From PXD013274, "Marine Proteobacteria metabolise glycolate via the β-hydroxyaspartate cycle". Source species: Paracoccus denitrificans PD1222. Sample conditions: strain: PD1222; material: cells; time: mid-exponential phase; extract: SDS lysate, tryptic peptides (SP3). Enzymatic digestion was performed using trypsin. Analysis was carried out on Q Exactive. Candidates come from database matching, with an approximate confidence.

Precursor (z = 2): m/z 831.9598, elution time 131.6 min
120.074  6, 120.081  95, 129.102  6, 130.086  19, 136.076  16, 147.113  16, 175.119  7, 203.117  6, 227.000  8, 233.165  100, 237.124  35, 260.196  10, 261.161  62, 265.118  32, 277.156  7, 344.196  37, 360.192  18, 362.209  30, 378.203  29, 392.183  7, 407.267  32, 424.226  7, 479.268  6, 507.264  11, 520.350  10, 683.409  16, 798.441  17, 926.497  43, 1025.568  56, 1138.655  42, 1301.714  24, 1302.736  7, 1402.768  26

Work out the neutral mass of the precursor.
1661.905 Da, calculated as (m/z − 1.00728) × 2.

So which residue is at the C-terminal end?
Lysine (K)

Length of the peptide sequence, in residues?
Residues: 13.

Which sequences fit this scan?
FLTYLVQDYLFLK (prob. 0.99)

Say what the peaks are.
147.113 -> y(1)+; 260.196 -> y(2)+; 407.267 -> y(3)+; 520.350 -> y(4)+; 683.409 -> y(5)+; 798.441 -> y(6)+; 926.497 -> y(7)+; 1025.568 -> y(8)+; 1138.655 -> y(9)+; 1301.714 -> y(10)+; 1402.768 -> y(11)+; 261.161 -> b(2)+; 362.209 -> b(3)+; 129.102 -> y(1)-H2O+; 130.086 -> y(1)-NH3+; 344.196 -> b(3)-H2O+; 507.264 -> b(4)-H2O+; 233.165 -> a(2)+; 237.124 -> TY-CO internal; 265.118 -> TY internal; 277.156 -> YL internal; 360.192 -> LTY-H2O internal; 378.203 -> LTY internal; 392.183 -> DYL internal; 424.226 -> YLF internal; 120.081 -> imm(F); 136.076 -> imm(Y)

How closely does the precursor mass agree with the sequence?
Using the theoretical m/z of 831.9607, one obtains an error of -1.1 ppm.